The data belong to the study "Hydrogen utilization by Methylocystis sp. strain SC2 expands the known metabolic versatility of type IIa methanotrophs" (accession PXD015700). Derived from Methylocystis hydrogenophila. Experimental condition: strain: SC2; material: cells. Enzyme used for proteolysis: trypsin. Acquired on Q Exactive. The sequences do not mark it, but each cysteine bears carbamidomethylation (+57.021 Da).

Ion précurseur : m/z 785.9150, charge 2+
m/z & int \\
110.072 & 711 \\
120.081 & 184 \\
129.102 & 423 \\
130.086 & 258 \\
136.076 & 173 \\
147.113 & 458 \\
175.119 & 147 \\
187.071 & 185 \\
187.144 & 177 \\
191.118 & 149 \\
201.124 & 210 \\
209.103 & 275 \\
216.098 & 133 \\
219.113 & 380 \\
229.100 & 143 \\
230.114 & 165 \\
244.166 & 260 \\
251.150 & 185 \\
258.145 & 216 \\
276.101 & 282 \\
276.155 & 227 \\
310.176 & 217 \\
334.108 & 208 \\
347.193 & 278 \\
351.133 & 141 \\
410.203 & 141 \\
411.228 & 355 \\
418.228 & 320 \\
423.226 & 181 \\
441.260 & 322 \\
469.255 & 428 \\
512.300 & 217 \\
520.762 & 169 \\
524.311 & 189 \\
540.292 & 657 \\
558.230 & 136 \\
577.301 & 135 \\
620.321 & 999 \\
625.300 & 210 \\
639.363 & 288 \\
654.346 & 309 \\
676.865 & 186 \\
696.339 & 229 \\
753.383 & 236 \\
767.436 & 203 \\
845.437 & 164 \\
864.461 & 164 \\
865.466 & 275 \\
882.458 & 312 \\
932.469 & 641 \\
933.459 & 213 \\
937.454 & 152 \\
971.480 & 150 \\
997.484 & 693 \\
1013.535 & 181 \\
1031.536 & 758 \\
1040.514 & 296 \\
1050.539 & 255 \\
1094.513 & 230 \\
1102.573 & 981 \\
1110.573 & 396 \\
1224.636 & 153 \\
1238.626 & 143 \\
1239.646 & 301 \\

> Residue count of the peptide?
Its length is 15 residues.

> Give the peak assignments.
147.113 y1 +K
276.155 y2 +E
347.193 y3 +A
418.228 y4 +A
845.437 y8
423.226 y8 2+
932.469 y9 +S
1031.536 y10 +V
1102.573 y11 +A
620.321 y12 2+ +H
676.865 y13 2+ +L
219.113 b2 +AF
469.255 b4 +LH
540.292 b5 +A
639.363 b6 +V
1040.514 b10
520.762 b10 2+
577.301 b11 2+ +L
1224.636 b12 +A
129.102 y1-H2O
130.086 y1-NH3
258.145 y2-H2O
191.118 a2
441.260 a4
512.300 a5
209.103 internal-HA
251.150 internal-LH
110.072 imm. H
120.081 imm. F

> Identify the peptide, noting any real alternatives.
  AFLHAVSEANLAAEK (near certain)